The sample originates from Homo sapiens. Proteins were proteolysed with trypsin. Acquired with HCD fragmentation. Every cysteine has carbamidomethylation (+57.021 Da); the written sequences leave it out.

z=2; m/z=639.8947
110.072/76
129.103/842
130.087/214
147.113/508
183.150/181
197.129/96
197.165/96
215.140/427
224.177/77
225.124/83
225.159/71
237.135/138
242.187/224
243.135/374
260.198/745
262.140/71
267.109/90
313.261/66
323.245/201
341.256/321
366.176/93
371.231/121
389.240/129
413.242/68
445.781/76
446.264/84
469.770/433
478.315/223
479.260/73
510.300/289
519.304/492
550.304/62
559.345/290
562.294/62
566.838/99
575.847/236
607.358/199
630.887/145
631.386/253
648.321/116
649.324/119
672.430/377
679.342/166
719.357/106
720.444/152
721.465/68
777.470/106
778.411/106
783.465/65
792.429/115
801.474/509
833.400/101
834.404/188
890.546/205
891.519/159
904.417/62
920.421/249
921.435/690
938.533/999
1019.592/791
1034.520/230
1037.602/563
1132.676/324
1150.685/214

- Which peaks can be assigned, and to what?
  147.113: y1
260.198: y2
389.240: y3
559.345: y5
672.430: y6
801.474: y7
938.533: y8
469.770: y8(2+)
1037.602: y9
519.304: y9(2+)
1150.685: y10
575.847: y10(2+)
242.187: b2
341.256: b3
478.315: b4
607.358: b5
720.444: b6
777.470: b7
890.546: b8
445.781: b8(2+)
1019.592: b9
510.300: b9(2+)
1132.676: b10
566.838: b10(2+)
129.103: y1-H2O
130.087: y1-NH3
371.231: y3-H2O
783.465: y7-H2O
224.177: b2-H2O
225.159: b2-NH3
323.245: b3-H2O
313.261: a3
630.887: precursor-H2O(2+)
631.386: precursor-NH3(2+)
215.140: internal-EI-CO
225.124: internal-EI-H2O
237.135: internal-VH
243.135: internal-EI
267.109: internal-HE
366.176: internal-VHE
413.242: internal-EIGL
479.260: internal-LVHE
110.072: imm H

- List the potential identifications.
  KLVHEIGLELK, 99%

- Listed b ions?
  b2, b3, b4, b5, b6, b7, b8, b9 and b10.

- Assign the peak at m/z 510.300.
  The signal at m/z 510.300 corresponds to b9(2+), namely the first 9 residues (KLVHEIGLE), charge 2+.

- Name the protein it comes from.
  Pseudouridylate synthase TRUB2, mitochondrial (TRUB2, O95900), residues 237 to 247.